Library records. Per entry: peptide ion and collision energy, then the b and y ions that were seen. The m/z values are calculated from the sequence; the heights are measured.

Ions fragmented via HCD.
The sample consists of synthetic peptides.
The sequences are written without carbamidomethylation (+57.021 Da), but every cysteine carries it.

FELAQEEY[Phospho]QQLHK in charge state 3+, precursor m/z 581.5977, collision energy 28
mz[147.113]=15 <y1>
mz[277.118]=100 <b2>
mz[284.172]=20 <y2>
mz[390.202]=15 <b3>
mz[397.256]=11 <y3>
mz[448.705]=4 <y6++>
mz[513.226]=5 <y7++>
mz[525.314]=6 <y4>
mz[577.748]=12 <y8++>
mz[641.777]=23 <y9++>
mz[653.373]=8 <y5>
mz[677.295]=79 <y10++>
mz[733.837]=100 <y11++>
mz[798.359]=17 <y12++>
mz[896.403]=26 <y6>
mz[1025.445]=19 <y7>
mz[1154.488]=28 <y8>

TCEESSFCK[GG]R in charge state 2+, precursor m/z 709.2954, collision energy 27
mz[175.119]=12 <y1>
mz[262.086]=58 <b2>
mz[391.128]=28 <b3>
mz[417.257]=10 <y2>
mz[520.171]=20 <b4>
mz[577.287]=23 <y3>
mz[578.756]=5 <y8++>
mz[607.203]=4 <b5>
mz[658.772]=28 <y9++>
mz[724.356]=29 <y4>
mz[811.388]=40 <y5>
mz[898.420]=80 <y6>
mz[1027.463]=65 <y7>
mz[1156.505]=100 <y8>

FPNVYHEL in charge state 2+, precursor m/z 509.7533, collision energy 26
mz[132.102]=3 <y1>
mz[245.128]=10 <b2>
mz[261.145]=3 <y2>
mz[359.171]=3 <b3>
mz[379.685]=10 <b6++>
mz[387.693]=1 <y6++>
mz[398.203]=7 <y3>
mz[436.219]=100 <y7++>
mz[444.206]=16 <b7++>
mz[458.240]=3 <b4>
mz[561.267]=13 <y4>
mz[621.303]=2 <b5>
mz[660.335]=8 <y5>
mz[758.362]=9 <b6>
mz[774.378]=31 <y6>
mz[871.431]=21 <y7>
mz[887.405]=2 <b7>

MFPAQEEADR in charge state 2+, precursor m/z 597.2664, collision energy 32
mz[175.119]=25 <y1>
mz[279.116]=9 <b2>
mz[361.183]=8 <y3>
mz[458.212]=73 <y8++>
mz[490.226]=13 <y4>
mz[531.746]=5 <y9++>
mz[619.268]=23 <y5>
mz[747.327]=43 <y6>
mz[818.364]=48 <y7>
mz[915.417]=100 <y8>
mz[1062.485]=5 <y9>